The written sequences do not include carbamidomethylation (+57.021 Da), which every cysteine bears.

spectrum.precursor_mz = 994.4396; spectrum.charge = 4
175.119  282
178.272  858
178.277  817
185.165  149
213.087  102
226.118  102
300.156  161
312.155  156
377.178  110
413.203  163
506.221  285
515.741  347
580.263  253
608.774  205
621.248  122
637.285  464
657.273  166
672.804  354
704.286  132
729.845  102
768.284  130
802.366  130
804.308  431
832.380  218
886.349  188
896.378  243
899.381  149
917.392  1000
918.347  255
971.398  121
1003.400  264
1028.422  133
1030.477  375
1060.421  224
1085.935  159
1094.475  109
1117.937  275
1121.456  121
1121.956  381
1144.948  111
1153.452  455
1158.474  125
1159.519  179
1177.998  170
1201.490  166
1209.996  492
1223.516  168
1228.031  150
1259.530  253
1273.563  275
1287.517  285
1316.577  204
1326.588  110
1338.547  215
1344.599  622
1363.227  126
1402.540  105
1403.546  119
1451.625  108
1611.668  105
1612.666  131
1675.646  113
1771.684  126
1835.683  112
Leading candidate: PDVTDEM(+15.99)ILEGGALVLADNGICCIDEFDKM(+15.99)DESDR (0.45); DPVTDEM(+15.99)ILEGGALVLADNGICCIDEFDKM(+15.99)DESDR (0.30)
Measured neutral mass: 3973.729 Da
Assigned peaks (first sequence):
y1: 175.119
y3: 377.178
y4: 506.221
y5: 621.248
y6: 768.284
y7: 896.378
y9: 1158.474
y10: 1287.517
y11: 1402.540
y13: 1675.646
y14: 1835.683
y14++: 918.347
y16++: 1003.400
y17++: 1060.421
y18++: 1117.937
y19++: 1153.452
y20++: 1209.996
y21++: 1259.530
b2: 213.087
b3: 312.155
b4: 413.203
b6: 657.273
b7: 804.308
b8: 917.392
b9: 1030.477
b10: 1159.519
b12: 1273.563
b13: 1344.599
y6-CH4SO: 704.286
y7-CH4SO: 832.380
y9-CH4SO: 1094.475
y10-CH4SO: 1223.516
y11-CH4SO: 1338.547
y12-CH4SO: 1451.625
y13-CH4SO: 1611.668
y14-CH4SO: 1771.684
y14-CH4SO++: 886.349
y16-CH4SO++: 971.398
y17-CH4SO++: 1028.422
y18-CH4SO++: 1085.935
y19-CH4SO++: 1121.456
y19-NH3++: 1144.948
y20-CH4SO++: 1177.998
y20-NH3++: 1201.490
b8-H2O: 899.381
b13-H2O: 1326.588
internal LEG: 300.156
y11 M+1: 1403.546
y13-CH4SO M+1: 1612.666

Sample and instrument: The biological source of the sample is Saccharomyces cerevisiae. Conditions of this sample: run type: fraction series; material: purified MCM2-7 double hexamer-Sld3/Sld7 protein complex; treatment: BS3 crosslinking; dose: 5 mM BS3; extract: tryptic peptides, size exclusion enriched crosslinked peptides; fraction: SEC fraction 5. The peptides result from digestion with trypsin. Acquired on Orbitrap Fusion Lumos.